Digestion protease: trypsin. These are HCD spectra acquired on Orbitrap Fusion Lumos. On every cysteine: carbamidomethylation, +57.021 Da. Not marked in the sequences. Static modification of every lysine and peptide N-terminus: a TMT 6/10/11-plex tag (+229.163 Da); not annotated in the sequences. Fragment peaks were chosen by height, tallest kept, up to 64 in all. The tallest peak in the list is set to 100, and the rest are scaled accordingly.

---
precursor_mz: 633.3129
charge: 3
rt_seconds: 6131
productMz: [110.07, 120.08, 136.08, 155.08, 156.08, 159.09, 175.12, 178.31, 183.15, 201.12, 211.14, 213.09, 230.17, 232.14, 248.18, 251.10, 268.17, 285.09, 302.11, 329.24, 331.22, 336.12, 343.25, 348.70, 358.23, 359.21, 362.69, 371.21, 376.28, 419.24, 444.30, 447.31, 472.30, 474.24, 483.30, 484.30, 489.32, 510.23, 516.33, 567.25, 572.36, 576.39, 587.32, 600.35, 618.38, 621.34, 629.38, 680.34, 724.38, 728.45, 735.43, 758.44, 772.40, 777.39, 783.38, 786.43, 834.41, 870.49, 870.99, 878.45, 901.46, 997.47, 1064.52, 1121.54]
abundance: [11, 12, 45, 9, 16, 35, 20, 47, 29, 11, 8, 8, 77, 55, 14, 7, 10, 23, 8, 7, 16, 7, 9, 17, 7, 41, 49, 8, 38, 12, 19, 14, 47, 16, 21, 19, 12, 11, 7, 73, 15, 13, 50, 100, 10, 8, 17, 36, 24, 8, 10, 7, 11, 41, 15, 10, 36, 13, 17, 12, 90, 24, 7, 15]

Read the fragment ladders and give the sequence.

For the precursor at m/z 633.3129 in charge state 3+, the neutral mass is 1896.917 Da.

y series | from C-terminus | start H2O + H+ (19.018):
y1 175.12: +156.10 = R
y2 232.14: +57.02 = G
y4 510.23: +278.09 = a gap that could be D + Y, or F + M, or M + M(+15.99)
y5 567.25: +57.02 = G
y6 680.34: +113.09 = L/I
y7 777.39: +97.05 = P
y8 834.41: +57.02 = G
y9 997.47: +163.06 = Y
From the last y ion to the whole peptide (MH+): 900.45 = residues not identified by this step

Reading from the N-terminal end, the b series starts at a proton (1.007):
b1 359.21: +358.20 = E with the terminal +229.16
b2 472.30: +113.09 = L/I
b3 600.35: +128.05 = Q
b4 786.43: +186.08 = W
b5 901.46: +115.03 = D
b6 1064.52: +163.06 = Y
b7 1121.54: +57.02 = G

Together the steps give ELQWDYGPLG[278.09 Da]GR, with each open stretch written as its mass. Read L as L or I.

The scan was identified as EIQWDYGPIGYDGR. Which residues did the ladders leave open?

278.09: YD, 278.090 by calculation
Whole peptide: calculated 1896.921 Da, measured 1896.917.

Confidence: confident
Peak annotations:
Y immonium	136.08
int(GP)	155.08
W immonium	159.09
y1	175.12
int(PI-CO)	183.15
int(PI)	211.14
tag ion	230.17
y2	232.14
int(GPI)	268.17
int(WD)	302.11
a1	331.22
int(DYG)	336.12
b1	359.21
a2	444.30
b2	472.30
y4	510.23
y5	567.25
a3	572.36
b3	600.35
y6	680.34
a4	758.44
y7	777.39
b4	786.43
y8	834.41
b5	901.46
y9	997.47
b6	1064.52
b7	1121.54